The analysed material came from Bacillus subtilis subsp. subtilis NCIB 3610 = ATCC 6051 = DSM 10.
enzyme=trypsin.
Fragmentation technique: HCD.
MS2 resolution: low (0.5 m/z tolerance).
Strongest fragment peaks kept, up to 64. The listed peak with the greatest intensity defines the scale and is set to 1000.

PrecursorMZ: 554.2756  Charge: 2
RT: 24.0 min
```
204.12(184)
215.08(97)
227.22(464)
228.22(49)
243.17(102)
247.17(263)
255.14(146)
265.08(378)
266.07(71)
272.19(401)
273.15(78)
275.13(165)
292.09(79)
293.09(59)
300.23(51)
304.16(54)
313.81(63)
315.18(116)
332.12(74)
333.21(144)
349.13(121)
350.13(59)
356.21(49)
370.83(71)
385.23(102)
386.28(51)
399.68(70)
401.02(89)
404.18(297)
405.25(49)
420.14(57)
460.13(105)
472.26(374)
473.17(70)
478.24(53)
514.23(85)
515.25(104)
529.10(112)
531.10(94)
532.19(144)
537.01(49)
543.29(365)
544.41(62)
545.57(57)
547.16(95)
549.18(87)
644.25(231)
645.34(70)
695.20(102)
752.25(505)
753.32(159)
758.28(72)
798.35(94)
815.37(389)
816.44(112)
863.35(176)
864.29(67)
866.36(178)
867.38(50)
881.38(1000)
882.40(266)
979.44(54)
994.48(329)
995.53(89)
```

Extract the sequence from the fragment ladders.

The neutral mass calculated from the precursor m/z 554.2756 and charge 2+ is 1106.537 Da.

y series from the C-terminal end, starting value H2O + H+ (19.018):
y2 272.19: +253.17 = a gap (could be P + R, in either order)
y3 385.23: +113.04 = L/I
y4 472.26: +87.03 = S
y5 543.29: +71.03 = A
y6 644.25: +100.96 = T
y7 758.28: +114.03 = N
y8 815.37: +57.09 = G
Remaining mass between the last y ion and MH+: 292.17 = a gap (could be E + Y, in either order)

The b ladder begins at 1.007 (a proton) and is read from the N-terminus:
b2 293.09: +292.08 = a gap (could be E + Y, in either order)
b3 350.13: +57.04 = G

The steps fix [gap 292.08]GNTASL[gap 253.17], where a mass stands for residues that they leave open. Mass does not tell L from I, so L stands for either.

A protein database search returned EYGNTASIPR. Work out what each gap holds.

292.08 = EY (calculated 292.106)
253.17 = PR (calculated 253.154)
The whole peptide comes to 1106.536 Da, against 1106.537 measured.

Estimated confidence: 99%
Fragment annotation:
y(2)	272.19
y(3)	385.23
y(4)	472.26
y(5)	543.29
y(6)	644.25
y(7)	758.28
y(8)	815.37
b(2)	293.09
b(3)	350.13
y(2)-NH3	255.14
y(8)-NH3	798.35
b(2)-H2O	275.13
b(3)-H2O	332.12
b(5)-H2O	547.16
a(2)	265.08
y(4) isotope	473.17
y(5) isotope	544.41
y(6) isotope	645.34
y(8) isotope	816.44